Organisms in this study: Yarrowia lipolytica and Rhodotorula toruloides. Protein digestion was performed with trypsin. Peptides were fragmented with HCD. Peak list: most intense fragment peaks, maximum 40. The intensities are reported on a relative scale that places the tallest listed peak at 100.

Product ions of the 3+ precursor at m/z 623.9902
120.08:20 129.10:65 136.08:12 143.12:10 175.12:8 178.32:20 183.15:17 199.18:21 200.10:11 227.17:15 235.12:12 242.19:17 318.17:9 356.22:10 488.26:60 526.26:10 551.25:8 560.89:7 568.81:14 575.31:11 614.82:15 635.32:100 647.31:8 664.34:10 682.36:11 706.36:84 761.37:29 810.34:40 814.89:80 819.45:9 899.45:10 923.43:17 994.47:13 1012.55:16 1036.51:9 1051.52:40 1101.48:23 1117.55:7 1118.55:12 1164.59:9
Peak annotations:
| m/z | ion |
|---|---|
| 120.08 | imm. F |
| 175.12 | y1 |
| 242.19 | b2 |
| 318.17 | y6++ |
| 488.26 | y5 |
| 526.26 | b10++ |
| 635.32 | y6 |
| 706.36 | y7 |
| 814.89 | y16++ |
| 1051.52 | b10 |
| 1164.59 | b11 |
Top hit: LKPPGEWGADIAFGNAAR (0.90)
Mods: none
Molecular formula: C85H128N24O24
Monoisotopic mass: 1868.9533 Da
Share of listed intensity explained: 49%
Measured neutral mass: 1868.949 Da